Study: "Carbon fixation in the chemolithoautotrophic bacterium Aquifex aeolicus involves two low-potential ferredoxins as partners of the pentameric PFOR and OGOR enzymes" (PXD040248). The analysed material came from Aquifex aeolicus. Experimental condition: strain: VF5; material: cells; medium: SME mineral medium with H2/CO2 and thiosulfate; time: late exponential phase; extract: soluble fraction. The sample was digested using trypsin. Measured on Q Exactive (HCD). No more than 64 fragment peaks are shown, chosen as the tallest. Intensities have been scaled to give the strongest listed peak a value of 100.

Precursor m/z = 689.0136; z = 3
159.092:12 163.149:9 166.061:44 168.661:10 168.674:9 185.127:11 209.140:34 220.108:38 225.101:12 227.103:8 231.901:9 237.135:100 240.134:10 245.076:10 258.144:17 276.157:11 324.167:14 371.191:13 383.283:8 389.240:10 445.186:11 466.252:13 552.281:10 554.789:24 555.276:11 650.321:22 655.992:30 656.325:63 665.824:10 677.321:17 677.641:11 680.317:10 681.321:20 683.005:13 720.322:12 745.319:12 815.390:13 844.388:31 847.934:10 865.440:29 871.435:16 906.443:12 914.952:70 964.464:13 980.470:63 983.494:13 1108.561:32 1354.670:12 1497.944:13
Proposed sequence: VHSIDEYLKDGGYQALEK - firm
Modified residues: none
Formula: C92H141N23O31
Monoisotopic mass: 2064.0164 Da
Precursor mass error: +1.3 ppm
Matched intensity: 64%
Bond coverage: 11 of 17
Organism: Aquifex aeolicus
Residues the ladder does not order: I4-D5, G11-A15, E17-K18
Matched peaks: 237.135 = b2; 914.952 = y16++; 980.470 = y9; 656.325 = y17+++ isotope; 209.140 = a2; 1108.561 = y10; 844.388 = b7; 655.992 = y17+++; 865.440 = y8; 554.789 = y10++; 681.321 = b6; 258.144 = y2-H2O; 871.435 = y15++; 324.167 = b3; 983.494 = y17++; 683.005 = p-H2O+++; 225.101 = internal HS; 906.443 = y16-NH3++; 276.157 = y2; 185.127 = internal AL; 245.076 = internal DE; 552.281 = b5; 389.240 = y3